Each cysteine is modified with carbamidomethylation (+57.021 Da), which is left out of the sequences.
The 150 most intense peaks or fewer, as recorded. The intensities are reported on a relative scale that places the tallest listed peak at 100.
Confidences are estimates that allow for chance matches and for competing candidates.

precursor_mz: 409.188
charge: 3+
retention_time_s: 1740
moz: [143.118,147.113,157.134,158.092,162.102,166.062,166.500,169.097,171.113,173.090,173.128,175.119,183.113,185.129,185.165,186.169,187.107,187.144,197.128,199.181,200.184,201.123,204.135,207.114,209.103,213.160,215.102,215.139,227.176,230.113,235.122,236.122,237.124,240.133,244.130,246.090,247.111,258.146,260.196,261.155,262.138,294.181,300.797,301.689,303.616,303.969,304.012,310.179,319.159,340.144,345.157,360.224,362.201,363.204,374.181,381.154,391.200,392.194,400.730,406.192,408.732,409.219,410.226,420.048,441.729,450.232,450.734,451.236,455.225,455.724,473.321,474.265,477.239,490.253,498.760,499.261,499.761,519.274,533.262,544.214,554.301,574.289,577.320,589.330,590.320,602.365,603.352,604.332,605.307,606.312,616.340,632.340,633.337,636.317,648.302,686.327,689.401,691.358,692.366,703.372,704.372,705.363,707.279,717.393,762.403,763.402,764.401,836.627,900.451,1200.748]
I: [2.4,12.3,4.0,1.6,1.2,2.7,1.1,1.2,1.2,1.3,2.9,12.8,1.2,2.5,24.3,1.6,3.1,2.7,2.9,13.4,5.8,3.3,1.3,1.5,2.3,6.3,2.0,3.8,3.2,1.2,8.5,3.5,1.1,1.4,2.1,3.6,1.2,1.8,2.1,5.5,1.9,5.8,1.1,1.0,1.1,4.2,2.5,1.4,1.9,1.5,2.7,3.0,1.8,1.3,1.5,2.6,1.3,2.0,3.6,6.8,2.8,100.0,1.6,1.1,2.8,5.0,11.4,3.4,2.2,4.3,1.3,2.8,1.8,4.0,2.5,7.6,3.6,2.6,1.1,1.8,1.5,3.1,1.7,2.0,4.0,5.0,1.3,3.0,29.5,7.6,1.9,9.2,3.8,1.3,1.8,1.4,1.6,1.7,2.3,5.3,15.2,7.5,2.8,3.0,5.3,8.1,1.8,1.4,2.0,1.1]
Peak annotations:
147.113: y1 +K
262.138: y2 +D
319.159: y3 +G
406.192: y4 +S
519.274: y5 +L
381.154: b3 +DQH
544.214: b4 +Y
707.279: b5 +Y
244.130: y2-H2O
Putative peptide: DQHYYLSGDK
Reliability: strong
Modifications: none
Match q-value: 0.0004
Protein: Bardet-Biedl syndrome 7 protein homolog (BBS7, F1MB52)
Position in protein: 137-146
Protein's organism: Bos taurus
Neutral mass: 1224.542 Da
Order not fixed by the main ion series: D1-H3

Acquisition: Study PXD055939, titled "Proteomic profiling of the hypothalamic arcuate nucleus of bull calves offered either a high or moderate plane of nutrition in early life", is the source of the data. Organism of origin: Bos taurus. Conditions of this sample: material: hypothalamic arcuate nucleus. Enzymatic digestion was performed using trypsin. Peptides were fragmented with HCD and the spectra were recorded on Q Exactive HF.